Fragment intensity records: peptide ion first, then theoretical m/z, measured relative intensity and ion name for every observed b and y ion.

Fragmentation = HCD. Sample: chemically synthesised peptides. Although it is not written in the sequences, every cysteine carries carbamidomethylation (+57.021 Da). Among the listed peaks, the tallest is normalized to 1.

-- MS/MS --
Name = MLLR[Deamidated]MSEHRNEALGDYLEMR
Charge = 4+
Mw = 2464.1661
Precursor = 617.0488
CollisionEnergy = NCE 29
996.482 Th / 0.05 y8
975.943 Th / 0.24 y16++
959.451 Th / 0.34 b16++
910.423 Th / 0.10 y15++
883.398 Th / 0.32 y7
877.919 Th / 0.98 b15++
826.376 Th / 0.08 y6
820.406 Th / 0.08 b14++
802.386 Th / 0.05 y13++
791.895 Th / 0.09 b13++
778.716 Th / 0.13 y19+++
741.021 Th / 0.21 y18+++
735.353 Th / 0.50 b12++
733.856 Th / 0.02 y12++
733.374 Th / 0.02 b6
720.679 Th / 0.01 b18+++
711.349 Th / 0.27 y5
703.326 Th / 0.04 y17+++
699.834 Th / 0.15 b11++
650.965 Th / 0.06 y16+++
585.615 Th / 0.06 b15+++
578.274 Th / 0.01 y14+++
548.286 Th / 0.70 y4
490.571 Th / 0.04 b12+++
466.892 Th / 0.02 b11+++
435.202 Th / 1.00 y3
358.216 Th / 0.04 b3
356.178 Th / 0.10 y5++
306.159 Th / 0.40 y2
274.647 Th / 0.08 y4++
245.132 Th / 0.20 b2
175.119 Th / 0.10 y1

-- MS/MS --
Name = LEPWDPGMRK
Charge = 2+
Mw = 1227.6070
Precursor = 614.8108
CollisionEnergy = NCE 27
986.488 Th / 0.17 y8
889.435 Th / 0.03 y7
703.356 Th / 0.07 y6
641.293 Th / 0.02 b5
588.329 Th / 0.33 y5
558.269 Th / 0.02 y9++
493.747 Th / 1.00 y8++
243.134 Th / 0.09 b2

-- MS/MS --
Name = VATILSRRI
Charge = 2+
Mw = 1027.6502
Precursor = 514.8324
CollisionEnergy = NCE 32
858.552 Th / 0.20 y7
757.504 Th / 0.12 y6
741.462 Th / 0.33 b7
644.420 Th / 0.28 y5
531.336 Th / 0.22 y4
465.298 Th / 0.45 y8++
449.285 Th / 0.88 b8++
429.780 Th / 0.45 y7++
385.245 Th / 0.11 b4
379.256 Th / 0.17 y6++
322.714 Th / 0.11 y5++
288.203 Th / 0.16 y2
272.160 Th / 0.83 b3
171.113 Th / 1.00 b2
132.102 Th / 0.23 y1

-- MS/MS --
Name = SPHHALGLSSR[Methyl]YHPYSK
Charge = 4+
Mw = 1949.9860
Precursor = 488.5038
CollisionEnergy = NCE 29
746.899 Th / 0.17 y13++
729.373 Th / 0.13 b13++
711.380 Th / 0.18 y12++
700.353 Th / 0.04 b7
660.844 Th / 0.08 b12++
654.838 Th / 1.00 y11++
626.328 Th / 0.11 y10++
621.992 Th / 0.12 y16+++
602.301 Th / 0.04 b16+++
589.641 Th / 0.46 y15+++
569.786 Th / 0.41 y9++
543.955 Th / 0.38 y14+++
530.247 Th / 0.22 b5
526.270 Th / 0.03 y8++
494.261 Th / 0.29 y4
486.585 Th / 0.03 b13+++
459.210 Th / 0.10 b4
436.895 Th / 0.03 y11+++
407.222 Th / 0.04 b8++
397.208 Th / 0.04 y3
380.193 Th / 0.03 y9+++
350.680 Th / 0.08 b7++
265.627 Th / 0.08 b5++
247.634 Th / 0.25 y4++
234.145 Th / 0.19 y2
230.109 Th / 0.04 b4++
185.092 Th / 0.16 b2
147.113 Th / 0.11 y1

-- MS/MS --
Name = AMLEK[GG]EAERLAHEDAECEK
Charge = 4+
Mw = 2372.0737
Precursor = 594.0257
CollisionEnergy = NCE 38
1029.463 Th / 0.26 y16++
1017.394 Th / 0.46 y8
964.942 Th / 0.37 y15++
880.335 Th / 0.75 y7
869.415 Th / 0.10 b14++
843.873 Th / 0.99 y14++
779.352 Th / 0.62 y13++
751.293 Th / 0.91 y6
743.833 Th / 0.19 y12++
724.339 Th / 0.32 y17+++
686.645 Th / 0.19 y16+++
679.312 Th / 0.13 y11++
643.630 Th / 0.24 y15+++
643.332 Th / 0.09 b10++
636.266 Th / 0.77 y5
565.229 Th / 0.28 y4
509.201 Th / 0.31 y8++
436.186 Th / 1.00 y3
276.155 Th / 0.21 y2
203.085 Th / 0.83 b2
147.113 Th / 0.88 y1

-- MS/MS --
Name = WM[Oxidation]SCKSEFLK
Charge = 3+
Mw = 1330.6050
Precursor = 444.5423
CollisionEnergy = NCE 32
998.498 Th / 0.06 y8
911.466 Th / 0.08 y7
751.435 Th / 0.20 y6
623.340 Th / 0.63 y5
573.270 Th / 0.59 y9++
536.308 Th / 0.17 y4
499.752 Th / 0.37 y8++
456.236 Th / 0.17 y7++
421.154 Th / 0.06 b3
407.265 Th / 0.34 y3
376.221 Th / 0.03 y6++
334.122 Th / 0.10 b2
260.197 Th / 0.38 y2
204.136 Th / 0.04 y3++
147.113 Th / 1.00 y1

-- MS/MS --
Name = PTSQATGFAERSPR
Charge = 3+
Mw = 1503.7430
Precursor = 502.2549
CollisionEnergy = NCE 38
1091.559 Th / 0.04 y10
1020.522 Th / 0.05 y9
919.474 Th / 0.04 y8
862.453 Th / 0.01 y7
715.385 Th / 0.02 y6
704.352 Th / 0.89 y13++
653.829 Th / 1.00 y12++
610.313 Th / 0.22 y11++
546.283 Th / 0.39 y10++
515.305 Th / 0.08 y4
510.765 Th / 0.18 y9++
460.241 Th / 0.10 y8++
431.730 Th / 0.02 y7++
414.198 Th / 0.01 b4
359.204 Th / 0.09 y3
358.196 Th / 0.02 y6++
286.140 Th / 0.02 b3
272.172 Th / 0.09 y2
258.156 Th / 0.09 y4++
199.108 Th / 0.13 b2
175.119 Th / 0.15 y1

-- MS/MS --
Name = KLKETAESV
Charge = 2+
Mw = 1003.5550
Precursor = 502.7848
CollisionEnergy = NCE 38
887.483 Th / 0.16 b8
876.467 Th / 0.04 y8
800.451 Th / 0.29 b7
763.383 Th / 0.10 y7
671.409 Th / 0.20 b6
600.372 Th / 0.08 b5
499.324 Th / 0.05 b4
444.245 Th / 0.05 b8++
400.729 Th / 0.03 b7++
370.281 Th / 0.06 b3
242.186 Th / 0.12 b2
205.118 Th / 1.00 y2
118.086 Th / 0.61 y1

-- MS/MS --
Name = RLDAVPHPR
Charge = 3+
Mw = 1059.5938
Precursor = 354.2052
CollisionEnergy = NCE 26
555.325 Th / 0.51 b5
506.283 Th / 0.98 y4
456.257 Th / 1.00 b4
409.231 Th / 0.19 y3
395.222 Th / 0.02 b7++
385.219 Th / 0.29 b3
272.172 Th / 0.39 y2
253.645 Th / 0.45 y4++
205.119 Th / 0.05 y3++
175.119 Th / 0.06 y1

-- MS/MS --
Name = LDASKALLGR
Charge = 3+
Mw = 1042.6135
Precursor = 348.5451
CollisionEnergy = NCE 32
744.473 Th / 0.16 y7
657.441 Th / 0.19 y6
529.346 Th / 1.00 y5
458.309 Th / 0.38 y4
372.740 Th / 0.05 y7++
345.224 Th / 0.22 y3
329.224 Th / 0.08 y6++
232.140 Th / 0.16 y2
229.118 Th / 0.06 b2
175.119 Th / 0.18 y1

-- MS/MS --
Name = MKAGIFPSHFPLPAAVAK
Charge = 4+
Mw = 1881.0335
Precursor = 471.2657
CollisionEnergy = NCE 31
1116.566 Th / 0.05 b10
969.497 Th / 0.11 b9
913.551 Th / 0.10 y9
832.439 Th / 0.04 b8
766.482 Th / 0.37 y8
745.407 Th / 0.02 b7
691.385 Th / 0.02 y13++
663.855 Th / 0.22 b12++
648.354 Th / 0.07 b6
617.851 Th / 0.14 y12++
607.313 Th / 0.17 b11++
584.338 Th / 0.02 y17+++
569.324 Th / 0.05 y11++
558.787 Th / 0.44 b10++
556.345 Th / 1.00 y6
525.808 Th / 0.06 y10++
501.285 Th / 0.17 b5
485.252 Th / 0.26 b9++
459.293 Th / 0.33 y5
388.255 Th / 0.29 y4
388.201 Th / 0.03 b4
372.860 Th / 0.02 b10+++
331.180 Th / 0.04 b3
324.681 Th / 0.02 b6++
317.218 Th / 0.14 y3
278.676 Th / 0.53 y6++
260.143 Th / 0.11 b2
218.150 Th / 0.31 y2
147.113 Th / 0.19 y1

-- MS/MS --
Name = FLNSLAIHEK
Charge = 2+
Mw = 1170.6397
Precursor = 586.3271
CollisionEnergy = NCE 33
1024.579 Th / 0.13 y9
911.495 Th / 1.00 y8
797.452 Th / 0.47 y7
710.420 Th / 0.23 y6
597.336 Th / 0.37 y5
526.298 Th / 0.19 y4
456.251 Th / 0.08 y8++
413.214 Th / 0.46 y3
375.203 Th / 0.07 b3
276.155 Th / 0.07 y2
261.160 Th / 0.27 b2
147.113 Th / 0.20 y1

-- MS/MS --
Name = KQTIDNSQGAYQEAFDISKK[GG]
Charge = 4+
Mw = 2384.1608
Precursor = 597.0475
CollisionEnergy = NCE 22
1051.542 Th / 0.07 y8
1043.512 Th / 0.07 b10
922.499 Th / 0.06 y7
915.453 Th / 0.07 b8
898.908 Th / 0.05 b16++
851.462 Th / 0.25 y6
843.410 Th / 0.06 y14++
799.894 Th / 0.17 y13++
787.394 Th / 0.09 b7
767.860 Th / 0.08 b14++
735.865 Th / 1.00 y12++
732.342 Th / 0.13 b13++
707.354 Th / 0.08 y11++
704.394 Th / 0.29 y5
700.362 Th / 0.17 b6
671.836 Th / 0.32 y10++
603.791 Th / 0.05 b11++
590.304 Th / 0.18 y9++
589.367 Th / 0.13 y4
586.320 Th / 0.10 b5
562.609 Th / 0.04 y14+++
526.275 Th / 0.03 y8++
522.259 Th / 0.05 b10++
490.912 Th / 0.03 y12+++
486.741 Th / 0.10 b9++
476.283 Th / 0.23 y3
471.293 Th / 0.08 b4
461.753 Th / 0.06 y7++
458.230 Th / 0.09 b8++
448.226 Th / 0.10 y10+++
426.235 Th / 0.09 y6++
394.201 Th / 0.15 b7++
389.251 Th / 0.04 y2
358.208 Th / 0.04 b3
352.701 Th / 0.03 y5++
350.685 Th / 0.07 b6++
261.156 Th / 0.08 y1
195.129 Th / 0.03 y2++

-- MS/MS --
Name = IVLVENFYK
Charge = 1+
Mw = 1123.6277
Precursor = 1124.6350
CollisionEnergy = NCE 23
978.529 Th / 0.43 b8
912.483 Th / 0.43 y7
815.466 Th / 1.00 b7
799.398 Th / 0.34 y6
700.330 Th / 0.59 y5
668.398 Th / 0.24 b6
571.287 Th / 0.84 y4
554.355 Th / 0.19 b5
457.245 Th / 0.21 y3
425.312 Th / 0.11 b4
326.244 Th / 0.19 b3
310.176 Th / 0.05 y2
213.160 Th / 0.09 b2